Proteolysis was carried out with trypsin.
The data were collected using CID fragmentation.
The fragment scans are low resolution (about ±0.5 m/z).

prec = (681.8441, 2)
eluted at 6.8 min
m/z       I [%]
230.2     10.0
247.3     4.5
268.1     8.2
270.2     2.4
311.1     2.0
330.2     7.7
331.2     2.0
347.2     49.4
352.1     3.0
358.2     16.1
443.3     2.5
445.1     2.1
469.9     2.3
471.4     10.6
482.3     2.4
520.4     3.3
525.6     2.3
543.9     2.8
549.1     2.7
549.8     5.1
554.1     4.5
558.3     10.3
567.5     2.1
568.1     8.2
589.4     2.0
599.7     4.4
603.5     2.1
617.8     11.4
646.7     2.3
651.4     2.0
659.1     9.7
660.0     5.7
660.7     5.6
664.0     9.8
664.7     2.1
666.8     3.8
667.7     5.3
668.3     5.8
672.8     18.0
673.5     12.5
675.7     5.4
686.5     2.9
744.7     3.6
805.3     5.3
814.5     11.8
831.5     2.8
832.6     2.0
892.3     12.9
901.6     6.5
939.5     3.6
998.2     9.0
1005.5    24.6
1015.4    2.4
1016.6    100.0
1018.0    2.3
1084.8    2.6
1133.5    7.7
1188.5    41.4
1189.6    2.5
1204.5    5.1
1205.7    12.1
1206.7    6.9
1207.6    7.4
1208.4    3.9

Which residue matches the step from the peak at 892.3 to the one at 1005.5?
It works out to 113.2, which fits leucine or isoleucine (L/I) (residue mass 113.1).

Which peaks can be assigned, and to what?
347.2 = y3, 805.3 = y7, 892.3 = y8, 1005.5 = y9, 358.2 = b1, 471.4 = b2, 558.3 = b3, 686.5 = b4, 814.5 = b5, 901.6 = b6, 1016.6 = b7, 1188.5 = b9, 668.3 = b4-H2O, 443.3 = a2, 672.8 = precursor-H2O²⁺, 1189.6 = b9+i

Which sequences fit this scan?
(tmt)-QLSQQSDGDR (prob. 0.99)

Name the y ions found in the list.
y3, y7, y8 and y9.

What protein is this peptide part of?
Exocyst complex component 8 (EXOC8, Q8IYI6, Homo sapiens), residues 30 to 39 (shared; other genes: 1).

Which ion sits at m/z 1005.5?
Peak m/z 1005.5 -> y9: the last 9 residues (LSQQSDGDR), charge 1+.

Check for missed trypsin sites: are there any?
No, none.